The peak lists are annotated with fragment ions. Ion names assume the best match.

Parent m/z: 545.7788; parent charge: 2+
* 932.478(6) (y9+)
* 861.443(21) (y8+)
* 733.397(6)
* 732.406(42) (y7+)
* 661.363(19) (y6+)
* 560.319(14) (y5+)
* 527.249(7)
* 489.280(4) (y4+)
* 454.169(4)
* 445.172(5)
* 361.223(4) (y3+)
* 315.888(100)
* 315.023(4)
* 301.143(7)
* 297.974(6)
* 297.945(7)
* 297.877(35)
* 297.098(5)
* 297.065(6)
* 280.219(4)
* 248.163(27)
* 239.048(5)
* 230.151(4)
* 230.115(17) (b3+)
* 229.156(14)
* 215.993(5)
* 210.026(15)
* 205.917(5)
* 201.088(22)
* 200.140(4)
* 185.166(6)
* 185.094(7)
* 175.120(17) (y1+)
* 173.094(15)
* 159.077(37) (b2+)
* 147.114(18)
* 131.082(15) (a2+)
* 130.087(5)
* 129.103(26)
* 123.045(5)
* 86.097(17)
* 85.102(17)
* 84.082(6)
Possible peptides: {"SAAEATAQSVR": "99%"}
Elemental formula: C43H75N15O18
Precursor error: +1.5 ppm
Explained intensity: 32%
Backbone bonds with an ion: 8 of 10
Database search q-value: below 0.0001
Observed mass: 1089.543 Da

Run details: The protease here was trypsin. The peptides were measured on Q Exactive.